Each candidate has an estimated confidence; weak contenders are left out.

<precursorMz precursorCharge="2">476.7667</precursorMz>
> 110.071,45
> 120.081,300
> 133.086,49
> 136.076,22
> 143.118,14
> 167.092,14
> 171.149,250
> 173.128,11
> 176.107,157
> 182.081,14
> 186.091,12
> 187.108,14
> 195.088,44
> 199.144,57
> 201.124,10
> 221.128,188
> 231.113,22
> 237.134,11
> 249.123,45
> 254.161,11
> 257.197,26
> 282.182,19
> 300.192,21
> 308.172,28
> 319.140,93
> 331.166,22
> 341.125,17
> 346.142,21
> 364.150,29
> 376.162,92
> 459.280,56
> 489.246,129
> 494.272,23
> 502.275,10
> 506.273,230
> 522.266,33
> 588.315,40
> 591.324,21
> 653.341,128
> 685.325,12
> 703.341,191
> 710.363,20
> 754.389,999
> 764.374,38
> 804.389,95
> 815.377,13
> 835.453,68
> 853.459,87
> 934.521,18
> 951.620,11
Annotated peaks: 182.081 is y1+ +Y | 506.273 is y4+ +PRA | 653.341 is y5+ +F | 754.389 is y6+ +T | 853.459 is y7+ +V | 199.144 is b2+ +VV | 300.192 is b3+ +T | 489.246 is y4-NH3+ | 835.453 is y7-H2O+ | 282.182 is b3-H2O+ | 171.149 is a2+ | 173.128 is int VT-CO | 201.124 is int VT | 254.161 is int PR | 502.275 is int TFPR | 120.081 is imm. F | 136.076 is imm. Y
Sequences that fit: {"VVTFPRAY": "99%"}
Modifications: none; Monoisotopic mass: 951.5178 Da; Precursor mass error: +1.1 ppm; Taxon: Homo sapiens; Precursor neutral mass: 951.519 Da; Residues whose order the peaks leave open: P5-A7
Probably mixed in: FTDVIGHY, 2+, precursor 476.23. Ions: 249.123 is b2+ | 319.140 is y2+ | 364.150 is b3+ | 376.162 is y3+ | 588.315 is y5+ | 703.341 is y6+ | 804.389 is y7+

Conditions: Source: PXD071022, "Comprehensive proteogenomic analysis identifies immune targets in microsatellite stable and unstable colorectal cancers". The material is from Homo sapiens. Sample conditions: material: primary tumor tissue (colon); clinical group: colorectal adenocarcinoma; extract: HLA class I peptides (W6/32 immunoprecipitation). Peptides analyzed as is, no protease digest. Instrument: Orbitrap Ascend.